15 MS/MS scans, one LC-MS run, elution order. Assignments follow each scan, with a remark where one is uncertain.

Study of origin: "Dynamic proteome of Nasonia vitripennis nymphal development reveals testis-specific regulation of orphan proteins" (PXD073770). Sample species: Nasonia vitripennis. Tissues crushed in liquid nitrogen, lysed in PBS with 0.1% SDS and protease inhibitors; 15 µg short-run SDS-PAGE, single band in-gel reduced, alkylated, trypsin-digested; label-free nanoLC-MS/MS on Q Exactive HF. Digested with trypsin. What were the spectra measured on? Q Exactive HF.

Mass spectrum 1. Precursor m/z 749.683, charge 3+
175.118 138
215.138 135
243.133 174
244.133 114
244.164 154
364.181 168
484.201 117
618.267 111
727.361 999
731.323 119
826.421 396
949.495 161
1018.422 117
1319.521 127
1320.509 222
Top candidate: KADESSPSSEEDGVVPEDAAPK with an M+3 precursor [fairly high]
Modifications: none | Elemental formula: C92H146N24O41 | Bond coverage: 6 of 21 | Order not fixed by the main ion series: K1-S6, P7-E10, E11-G13, P16-A20, P21-K22
Peak identities: y2 (244.164); y7(2+) (364.181); PEDAA internal (484.201); b6 (618.267); y7 (727.361); y8 (826.421); b10 (1018.422); b13 (1319.521)

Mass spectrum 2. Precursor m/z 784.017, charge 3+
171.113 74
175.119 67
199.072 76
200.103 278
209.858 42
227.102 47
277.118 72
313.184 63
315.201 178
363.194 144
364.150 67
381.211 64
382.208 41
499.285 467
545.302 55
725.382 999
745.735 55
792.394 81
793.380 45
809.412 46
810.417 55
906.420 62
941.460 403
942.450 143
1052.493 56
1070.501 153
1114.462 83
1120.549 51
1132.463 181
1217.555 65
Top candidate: AQLSGGETGDSEFESEPEPSPAK with an M+1 precursor [fairly high]
Modifications: none | Elemental formula: C98H149N25O42 | Bond coverage: 8 of 22 | Order not fixed by the main ion series: A1-Q2, S4-E12, S15-E16, P17-E18, P19-S20, P21-K23
Peak identities: b2 (200.103); EP internal (227.102); EF internal (277.118); b3 (313.184); y3 (315.201); y7(2+) (363.194); SEF internal (364.150); b4-18 (382.208); y5 (499.285); y7 (725.382); y9 (941.460); y10-18 (1052.493); y10 (1070.501); b12-18 (1114.462); b12 (1132.463); y11 (1217.555)

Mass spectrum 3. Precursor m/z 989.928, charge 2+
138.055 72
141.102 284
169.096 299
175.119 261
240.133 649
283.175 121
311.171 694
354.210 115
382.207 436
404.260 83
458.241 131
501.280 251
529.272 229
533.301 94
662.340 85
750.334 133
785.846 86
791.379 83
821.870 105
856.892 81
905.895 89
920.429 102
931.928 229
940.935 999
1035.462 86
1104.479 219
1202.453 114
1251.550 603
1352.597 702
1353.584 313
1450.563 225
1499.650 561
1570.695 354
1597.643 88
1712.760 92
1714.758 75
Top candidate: APAAAFTFS[Phospho]DEEEETKR [high]
Modifications: phosphorylation on S9 | Elemental formula: C82H124N21O34P | Bond coverage: 13 of 16 | Order not fixed by the main ion series: A1-P2, T7-F8, T15-K16
Peak identities: a2 (141.102); b2 (169.096); y1 (175.119); b3 (240.133); a4 (283.175); b4 (311.171); a5 (354.210); b5 (382.207); y3 (404.260); PAAAF internal (458.241); a6 (501.280); b6 (529.272); y4 (533.301); y5 (662.340); y12-98(2+) (750.334); y13-98(2+) (785.846); y6 (791.379); y15-98(2+) (856.892); y7 (920.429); prec-98(2+) (940.935); y8 (1035.462); y9-98 (1104.479); y9 (1202.453); y10-98 (1251.550); y11-98 (1352.597); y11 (1450.563); y12-98 (1499.650); y13-98 (1570.695); y12 (1597.643); y15-98 (1712.760)

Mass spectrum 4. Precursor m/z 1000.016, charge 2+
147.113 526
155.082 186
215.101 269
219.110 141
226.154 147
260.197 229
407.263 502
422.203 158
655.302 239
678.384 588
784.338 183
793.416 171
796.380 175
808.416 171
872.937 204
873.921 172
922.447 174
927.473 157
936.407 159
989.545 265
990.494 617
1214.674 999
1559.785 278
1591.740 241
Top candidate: GPVNATDEPKPVDAAEFLK with an M+1 precursor [high]
Modifications: none | Elemental formula: C89H140N22O30 | Bond coverage: 11 of 18 | Order not fixed by the main ion series: G1-P2, N4-A5, T6-D7, P9-K10, P11-V12, A14-E16
Peak identities: y1 (147.113); b2 (155.082); VD internal (215.101); a3 (226.154); y2 (260.197); y3 (407.263); b5-17 (422.203); b7 (655.302); y6 (678.384); b8 (784.338); y7 (793.416); b16(2+) (796.380); y16(2+) (872.937); y9 (989.545); prec-18(2+) (990.494); y11 (1214.674); y14 (1559.785); b16 (1591.740)

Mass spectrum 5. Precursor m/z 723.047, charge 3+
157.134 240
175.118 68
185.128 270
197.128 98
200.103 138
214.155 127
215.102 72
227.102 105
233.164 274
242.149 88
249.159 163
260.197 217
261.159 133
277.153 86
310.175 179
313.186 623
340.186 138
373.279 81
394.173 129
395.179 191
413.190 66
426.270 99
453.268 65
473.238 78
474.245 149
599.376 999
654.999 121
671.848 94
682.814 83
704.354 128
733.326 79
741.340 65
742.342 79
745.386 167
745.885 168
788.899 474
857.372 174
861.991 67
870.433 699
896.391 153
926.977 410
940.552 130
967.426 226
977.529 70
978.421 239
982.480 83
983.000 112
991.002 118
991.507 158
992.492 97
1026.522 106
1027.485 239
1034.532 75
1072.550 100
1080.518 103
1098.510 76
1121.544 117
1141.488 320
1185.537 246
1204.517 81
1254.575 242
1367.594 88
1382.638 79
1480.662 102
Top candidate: LAQLYSFNRPSSSDPEILK with an M+2 precursor [high]
Modifications: none | Elemental formula: C97H153N25O31 | Bond coverage: 11 of 18 | Order not fixed by the main ion series: N8-R9, P10-D14, P15-E16, L18-K19
Peak identities: a2 (157.134); b2 (185.128); AQ internal (200.103); QL-28 internal (214.155); PE internal (227.102); QL internal (242.149); LY-28 internal (249.159); y2 (260.197); LY internal (277.153); b3 (313.186); PEI internal (340.186); y3 (373.279); b4 (426.270); PEIL internal (453.268); y5 (599.376); y12(2+) (671.848); y13(2+) (745.386); y13(2+) isotope (745.885); y14(2+) (788.899); y15(2+) (870.433); y16(2+) (926.977); y17(2+) (991.002); y17(2+) isotope (991.507); y18(2+) (1026.522); y10 (1072.550)

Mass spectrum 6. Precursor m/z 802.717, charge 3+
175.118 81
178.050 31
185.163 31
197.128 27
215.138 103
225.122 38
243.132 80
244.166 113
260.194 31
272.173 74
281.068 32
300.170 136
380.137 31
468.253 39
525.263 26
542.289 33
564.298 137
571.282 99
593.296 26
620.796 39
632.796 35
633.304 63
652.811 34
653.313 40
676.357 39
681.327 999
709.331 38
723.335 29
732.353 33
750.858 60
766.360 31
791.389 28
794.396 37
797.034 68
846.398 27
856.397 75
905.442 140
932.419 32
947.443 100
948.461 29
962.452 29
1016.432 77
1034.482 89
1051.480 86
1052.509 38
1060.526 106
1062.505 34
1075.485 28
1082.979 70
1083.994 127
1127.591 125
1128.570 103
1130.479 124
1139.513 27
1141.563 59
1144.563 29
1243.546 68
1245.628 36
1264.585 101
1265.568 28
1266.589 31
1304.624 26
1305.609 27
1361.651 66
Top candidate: KGEQVTFDEKLNC[Carbamidomethyl]FSAC[Carbamidomethyl]MLK with an M+1 precursor [fairly high]
Modifications: carbamidomethylation on C13 and carbamidomethylation on C17 | Elemental formula: C103H165N27O33S3 | Bond coverage: 9 of 19 | Order not fixed by the main ion series: K1-V5, T6-D8, S15-M18, L19-K20
Peak identities: y2 (260.194); b5-17 (525.263); b5 (542.289); y6 (709.331); y12(2+) (750.858); b13-18(2+) (766.360); y7 (856.397); b8 (905.442); y15(2+) (932.419); y8 (1016.432); b9 (1034.482); y9 (1130.479); b10-18 (1144.563); y10 (1243.546)

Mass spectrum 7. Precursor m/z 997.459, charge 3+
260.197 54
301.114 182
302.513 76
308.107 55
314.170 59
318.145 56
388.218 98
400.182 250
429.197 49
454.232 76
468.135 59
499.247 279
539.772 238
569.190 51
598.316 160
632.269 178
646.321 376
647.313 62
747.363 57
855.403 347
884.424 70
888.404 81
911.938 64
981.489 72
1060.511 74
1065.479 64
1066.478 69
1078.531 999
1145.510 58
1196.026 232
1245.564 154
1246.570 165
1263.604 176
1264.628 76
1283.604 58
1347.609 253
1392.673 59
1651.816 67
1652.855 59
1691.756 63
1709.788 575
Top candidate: VVDGQVTC[Carbamidomethyl]FC[Carbamidomethyl]LPGYEGQPPHTPC[Carbamidomethyl]ELK with an M+2 precursor [high]
Modifications: carbamidomethylation on C8, carbamidomethylation on C10 and carbamidomethylation on C23 | Elemental formula: C130H198N34O41S3 | Bond coverage: 15 of 25 | Order not fixed by the main ion series: V1-D3, G4-Q5, F9-C10, P12-Y14, G16-Q17, P22-E24, L25-K26
Peak identities: y2 (260.197); DGQ internal (301.114); C[Carbamidomethyl]F internal (308.107); b3 (314.170); PGY internal (318.145); VDGQ internal (400.182); C[Carbamidomethyl]FC[Carbamidomethyl] internal (468.135); b5 (499.247); y9(2+) (539.772); b6 (598.316); PGYEGQ internal (632.269); y5 (646.321); y6 (747.363); y15(2+) (855.403); y7 (884.424); y16(2+) (911.938); y8 (981.489); y9-18 (1060.511); y18(2+) (1065.479); y9 (1078.531); y19(2+) (1145.510); y20(2+) (1196.026); y21(2+) (1245.564); y11-17 (1246.570); y11 (1263.604); y12 (1392.673); y15-18 (1691.756); y15 (1709.788)

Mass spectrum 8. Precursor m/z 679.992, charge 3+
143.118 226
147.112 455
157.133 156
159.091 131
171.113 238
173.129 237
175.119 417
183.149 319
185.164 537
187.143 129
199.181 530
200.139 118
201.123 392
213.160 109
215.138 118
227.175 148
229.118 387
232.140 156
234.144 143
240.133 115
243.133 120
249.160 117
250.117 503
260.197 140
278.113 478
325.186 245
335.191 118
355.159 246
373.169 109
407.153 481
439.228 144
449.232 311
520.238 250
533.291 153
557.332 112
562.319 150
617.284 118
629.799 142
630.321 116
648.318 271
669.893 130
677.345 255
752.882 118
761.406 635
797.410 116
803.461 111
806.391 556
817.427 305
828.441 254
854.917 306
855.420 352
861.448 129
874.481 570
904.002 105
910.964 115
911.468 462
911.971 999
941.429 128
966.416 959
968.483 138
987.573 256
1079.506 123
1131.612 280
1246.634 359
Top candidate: NYELPINNLC[Carbamidomethyl]EDINTSK with an M+1 precursor [high]
Modifications: carbamidomethylation on C10 | Elemental formula: C86H137N23O32S | Bond coverage: 13 of 16 | Order not fixed by the main ion series: N1-Y2, I6-N8
Peak identities: y1 (147.112); y2 (234.144); a2 (250.117); b2 (278.113); PIN internal (325.186); y3 (335.191); b3 (407.153); PINN internal (439.228); y4 (449.232); b4 (520.238); y5 (562.319); b5 (617.284); y6 (677.345); y7 (806.391); b8-17 (941.429); y8 (966.416); y9 (1079.506)

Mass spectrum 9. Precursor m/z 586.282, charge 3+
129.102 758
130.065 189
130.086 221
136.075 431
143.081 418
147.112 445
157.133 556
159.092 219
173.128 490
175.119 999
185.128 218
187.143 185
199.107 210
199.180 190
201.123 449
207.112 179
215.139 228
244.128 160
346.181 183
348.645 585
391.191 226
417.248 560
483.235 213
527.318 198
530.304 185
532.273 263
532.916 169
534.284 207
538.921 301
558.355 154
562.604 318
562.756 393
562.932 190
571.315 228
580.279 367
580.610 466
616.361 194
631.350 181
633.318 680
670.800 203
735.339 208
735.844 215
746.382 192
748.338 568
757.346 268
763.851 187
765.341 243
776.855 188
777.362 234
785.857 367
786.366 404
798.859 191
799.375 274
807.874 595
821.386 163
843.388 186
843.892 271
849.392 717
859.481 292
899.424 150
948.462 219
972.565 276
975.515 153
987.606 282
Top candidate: AATTLAEIVTDTDLER with a calcium ion in place of two protons (+37.947 Da) (unlocalised) [fairly high]
Peak identities: b2 (143.081); y1 (175.119); b3 (244.128); y3 (417.248); y4 (532.273); y14(3+) (538.921); prec-18(3+) (580.279); prec-17(3+) (580.610); y5 (633.318); y6 (748.338); y13(2+) (757.346); y14-17(2+) (799.375); y14(2+) (807.874); y15(2+) (843.388); y15(2+) isotope (843.892); y7 (849.392); y8 (948.462)

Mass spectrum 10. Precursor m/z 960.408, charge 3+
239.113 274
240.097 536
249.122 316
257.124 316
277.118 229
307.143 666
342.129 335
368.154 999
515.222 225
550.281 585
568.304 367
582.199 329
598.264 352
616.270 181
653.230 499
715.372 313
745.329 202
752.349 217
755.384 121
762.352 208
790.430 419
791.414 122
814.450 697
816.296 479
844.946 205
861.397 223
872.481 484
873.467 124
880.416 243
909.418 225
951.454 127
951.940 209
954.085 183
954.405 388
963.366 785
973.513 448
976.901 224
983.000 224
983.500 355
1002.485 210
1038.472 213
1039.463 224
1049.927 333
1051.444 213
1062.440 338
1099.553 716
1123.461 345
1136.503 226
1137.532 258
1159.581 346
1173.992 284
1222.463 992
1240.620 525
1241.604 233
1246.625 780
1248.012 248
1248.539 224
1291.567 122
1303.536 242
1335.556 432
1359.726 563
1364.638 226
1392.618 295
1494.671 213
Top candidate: QQQFTFFEEDDKIC[Carbamidomethyl]VFYAC[Carbamidomethyl]DC[Carbamidomethyl]K with an M+1 precursor [high]
Modifications: carbamidomethylation on C14, carbamidomethylation on C19 and carbamidomethylation on C21 | Elemental formula: C127H180N30O41S3 | Bond coverage: 12 of 21 | Order not fixed by the main ion series: Q3-F4, F7-K12, C19-D20, C21-K22
Peak identities: b2-18 (239.113); b2-17 (240.097); FT internal (249.122); b2 (257.124); FE internal (277.118); y2 (307.143); b3-17 (368.154); b4-17 (515.222); y4 (582.199); b5-17 (616.270); y5 (653.230); b6-18 (762.352); y6 (816.296); b7-18 (909.418); prec-17(3+) (954.405); y7 (963.366); b8-18 (1038.472); y16(2+) (1049.927); y8 (1062.440); y17(2+) (1123.461); y18(2+) (1173.992); y9 (1222.463); y10 (1335.556)

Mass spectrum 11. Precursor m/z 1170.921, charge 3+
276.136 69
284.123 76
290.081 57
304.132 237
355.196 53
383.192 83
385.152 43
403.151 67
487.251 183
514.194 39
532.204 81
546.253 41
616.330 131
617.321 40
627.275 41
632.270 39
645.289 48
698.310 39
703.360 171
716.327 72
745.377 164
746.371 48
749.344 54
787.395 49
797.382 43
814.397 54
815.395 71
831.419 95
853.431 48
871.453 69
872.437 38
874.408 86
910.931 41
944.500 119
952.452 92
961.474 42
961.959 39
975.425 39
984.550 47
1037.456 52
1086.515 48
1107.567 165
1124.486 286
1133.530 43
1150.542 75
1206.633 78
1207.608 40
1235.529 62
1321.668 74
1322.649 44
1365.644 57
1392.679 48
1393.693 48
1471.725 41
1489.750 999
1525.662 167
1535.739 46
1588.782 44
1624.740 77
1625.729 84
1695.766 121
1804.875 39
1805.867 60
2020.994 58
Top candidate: M[Oxidation]GVVNDLEYLKQEGIDTVPADVYLQSPDSVAK with an M+1 precursor [high]
Modifications: oxidation on M1 | Elemental formula: C154H245N37O54S | Bond coverage: 18 of 31 | Order not fixed by the main ion series: M1-V3, V4-D6, L7-E8, K11-E13, G14-I15, P27-K32
Peak identities: a3 (276.136); PAD internal (284.123); b3 (304.132); VPAD internal (383.192); PADVY internal (546.253); y6 (616.330); b6 (632.270); y7 (703.360); y14(2+) (745.377); y8-17 (814.397); y8-17 isotope (815.395); y8 (831.419); b15(2+) (853.431); b8 (874.408); b16(2+) (910.931); y9 (944.500); b17-18(2+) (952.452); b17(2+) (961.474); b9 (1037.456); b20-17(2+) (1086.515); y10 (1107.567); b10-17 (1133.530); b10 (1150.542); y11 (1206.633); y12 (1321.668); y13 (1392.679); y13 isotope (1393.693); y14-18 (1471.725); y14 (1489.750); b13 (1535.739); y17 (1804.875); y17 isotope (1805.867); b18 (2020.994)

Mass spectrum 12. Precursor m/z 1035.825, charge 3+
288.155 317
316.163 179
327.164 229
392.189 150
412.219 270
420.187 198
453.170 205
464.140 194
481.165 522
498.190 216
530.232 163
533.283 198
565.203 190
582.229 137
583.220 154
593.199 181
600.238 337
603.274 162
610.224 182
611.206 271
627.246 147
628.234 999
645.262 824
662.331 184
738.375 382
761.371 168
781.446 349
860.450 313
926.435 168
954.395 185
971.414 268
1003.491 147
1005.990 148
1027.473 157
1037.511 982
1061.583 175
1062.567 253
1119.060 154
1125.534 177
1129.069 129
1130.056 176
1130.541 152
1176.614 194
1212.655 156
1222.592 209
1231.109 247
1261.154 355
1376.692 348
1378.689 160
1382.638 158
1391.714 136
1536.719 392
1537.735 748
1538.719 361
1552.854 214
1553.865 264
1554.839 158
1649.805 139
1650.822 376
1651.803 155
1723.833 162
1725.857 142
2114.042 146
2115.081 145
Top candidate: none found

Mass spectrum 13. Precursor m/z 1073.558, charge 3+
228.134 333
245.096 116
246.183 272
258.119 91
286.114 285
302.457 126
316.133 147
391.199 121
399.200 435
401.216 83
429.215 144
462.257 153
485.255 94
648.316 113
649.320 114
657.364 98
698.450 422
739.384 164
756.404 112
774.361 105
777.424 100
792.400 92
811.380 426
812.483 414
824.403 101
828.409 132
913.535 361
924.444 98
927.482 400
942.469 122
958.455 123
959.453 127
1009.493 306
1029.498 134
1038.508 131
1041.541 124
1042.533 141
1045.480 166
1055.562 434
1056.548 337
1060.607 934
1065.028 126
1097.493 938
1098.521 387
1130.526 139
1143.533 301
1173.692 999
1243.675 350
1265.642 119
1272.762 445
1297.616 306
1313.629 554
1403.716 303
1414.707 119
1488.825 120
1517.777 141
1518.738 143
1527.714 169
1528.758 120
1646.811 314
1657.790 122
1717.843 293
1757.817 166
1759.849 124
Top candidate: NGNLPLFGEITSGAC[Carbamidomethyl]AGASQVIFTNPLEIVK with an M+1 precursor [fairly high]
Modifications: carbamidomethylation on C15 | Elemental formula: C143H229N37O45S | Bond coverage: 12 of 30 | Order not fixed by the main ion series: N1-N3, P5-F7, G8-E9, T11-Q20, P26-I29, V30-K31
Peak identities: y2 (246.183); a3 (258.119); b3 (286.114); b4 (399.200); PLFGEI internal (657.364); y6 (698.450); b7-17 (739.384); b7 (756.404); y7 (812.483); y8 (913.535); b9-18 (924.444); b9 (942.469); b10 (1055.562); y9 (1060.607); y10 (1173.692); y11 (1272.762)

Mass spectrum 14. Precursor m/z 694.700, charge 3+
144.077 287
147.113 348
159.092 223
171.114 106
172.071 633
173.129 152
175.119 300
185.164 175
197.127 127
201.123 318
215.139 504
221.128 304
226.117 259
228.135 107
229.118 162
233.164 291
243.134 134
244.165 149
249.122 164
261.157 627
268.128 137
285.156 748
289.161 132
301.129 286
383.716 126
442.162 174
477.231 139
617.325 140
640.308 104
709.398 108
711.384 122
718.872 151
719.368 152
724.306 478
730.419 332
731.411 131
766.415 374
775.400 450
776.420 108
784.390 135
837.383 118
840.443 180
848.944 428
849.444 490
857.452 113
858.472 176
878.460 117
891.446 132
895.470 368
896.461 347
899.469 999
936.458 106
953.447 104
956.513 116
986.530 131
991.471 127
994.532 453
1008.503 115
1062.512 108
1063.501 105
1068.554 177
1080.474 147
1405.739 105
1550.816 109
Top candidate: NGLTFLDLTVQQLENLNK plus a sodium ion in place of a proton (+21.982 Da), site not determined [fairly high]
Peak identities: a2 (144.077); y1 (147.113); GL internal (171.114); b2 (172.071); TV-28 internal (173.129); LT-18 internal (197.127); TV internal (201.123); LT internal (215.139); TF-28 internal (221.128); VQ internal (228.135); LE internal (243.134); TF internal (249.122); y2 (261.157); b3-17 (268.128); b3 (285.156); y5 (617.325); y12(2+) (718.872); y12(2+) isotope (719.368); y6 (730.419); y13-18(2+) (766.415); y13(2+) (775.400); y7-18 (840.443); y14(2+) (848.944); y14(2+) isotope (849.444); y7 (858.472); b8 (896.461); y15(2+) (899.469); y8 (986.530); y9-17 (1068.554)

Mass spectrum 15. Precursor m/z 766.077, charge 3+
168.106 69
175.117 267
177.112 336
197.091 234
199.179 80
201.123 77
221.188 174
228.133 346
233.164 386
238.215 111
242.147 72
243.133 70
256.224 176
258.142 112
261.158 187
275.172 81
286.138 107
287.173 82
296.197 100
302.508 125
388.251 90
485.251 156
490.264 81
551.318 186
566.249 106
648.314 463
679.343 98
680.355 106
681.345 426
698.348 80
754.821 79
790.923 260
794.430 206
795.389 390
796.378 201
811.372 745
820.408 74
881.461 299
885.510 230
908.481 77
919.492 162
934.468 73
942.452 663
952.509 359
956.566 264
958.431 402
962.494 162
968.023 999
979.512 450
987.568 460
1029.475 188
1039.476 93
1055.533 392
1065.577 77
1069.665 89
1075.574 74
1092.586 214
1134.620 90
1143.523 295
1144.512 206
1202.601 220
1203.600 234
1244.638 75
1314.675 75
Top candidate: GLLNNDAPLALFLFDEYLQK with an M+2 precursor [high]
Modifications: none | Elemental formula: C108H164N24O31 | Bond coverage: 11 of 19 | Order not fixed by the main ion series: G1-A7, F14-D15, Q19-K20
Peak identities: y2-17 (258.142); y2 (275.172); y3 (388.251); y4 (551.318); y5 (680.355); b7 (698.348); b8 (795.389); b9 (908.481); y7 (942.452); b10-17 (962.494); b10 (979.512); y8 (1055.533); b11-17 (1075.574); b11 (1092.586); y9 (1202.601); y9 isotope (1203.600)